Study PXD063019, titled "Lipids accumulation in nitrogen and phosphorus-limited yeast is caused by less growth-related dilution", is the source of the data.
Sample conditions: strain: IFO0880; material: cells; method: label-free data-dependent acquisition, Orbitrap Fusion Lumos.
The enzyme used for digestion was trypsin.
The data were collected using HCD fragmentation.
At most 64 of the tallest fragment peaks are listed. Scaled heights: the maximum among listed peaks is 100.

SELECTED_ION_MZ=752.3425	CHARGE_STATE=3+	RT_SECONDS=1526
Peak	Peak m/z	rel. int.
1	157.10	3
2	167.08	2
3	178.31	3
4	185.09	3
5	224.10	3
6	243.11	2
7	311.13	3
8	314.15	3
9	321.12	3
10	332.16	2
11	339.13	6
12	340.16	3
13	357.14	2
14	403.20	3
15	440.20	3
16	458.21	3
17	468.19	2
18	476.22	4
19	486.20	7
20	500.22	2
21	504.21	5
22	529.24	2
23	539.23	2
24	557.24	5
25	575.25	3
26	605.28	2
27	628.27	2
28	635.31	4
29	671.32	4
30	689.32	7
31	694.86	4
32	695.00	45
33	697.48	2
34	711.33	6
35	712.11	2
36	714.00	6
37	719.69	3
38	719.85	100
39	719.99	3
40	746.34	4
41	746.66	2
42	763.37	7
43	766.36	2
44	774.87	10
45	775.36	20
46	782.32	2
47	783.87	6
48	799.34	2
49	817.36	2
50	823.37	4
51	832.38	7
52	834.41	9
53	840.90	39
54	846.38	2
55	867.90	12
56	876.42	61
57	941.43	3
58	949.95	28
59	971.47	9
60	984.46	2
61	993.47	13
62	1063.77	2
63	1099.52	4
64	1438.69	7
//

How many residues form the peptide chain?
21 residues.

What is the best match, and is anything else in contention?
{"N(+0.98)GPSFANQPNQQHAQSSQASR": 0.98}

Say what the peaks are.
635.31 [y(6)+], 763.37 [y(7)+], 834.41 [y(8)+], 971.47 [y(9)+], 1099.52 [y(10)+], 671.32 [y(12)++], 1438.69 [y(13)+], 719.85 [y(13)++], 783.87 [y(14)++], 840.90 [y(15)++], 876.42 [y(16)++], 949.95 [y(17)++], 993.47 [y(18)++], 695.00 [y(19)+++], 714.00 [y(20)+++], 357.14 [b(4)+], 504.21 [b(5)+], 575.25 [b(6)+], 817.36 [b(8)+], 774.87 [y(14)-H2O++], 775.36 [y(14)-NH3++], 832.38 [y(15)-NH3++], 867.90 [y(16)-NH3++], 941.43 [y(17)-NH3++], 984.46 [y(18)-H2O++], 339.13 [b(4)-H2O+], 486.20 [b(5)-H2O+], 557.24 [b(6)-H2O+], 799.34 [b(8)-H2O+], 746.34 [prec-H2O+++], 746.66 [prec-NH3+++], 157.10 [int(PS-CO)], 167.08 [int(PS-H2O)], 185.09 [int(PS)], 243.11 [int(NQ)], 314.15 [int(ANQ)], 340.16 [int(NQP)], 403.20 [int(PSFA)], 605.28 [int(PNQQH)]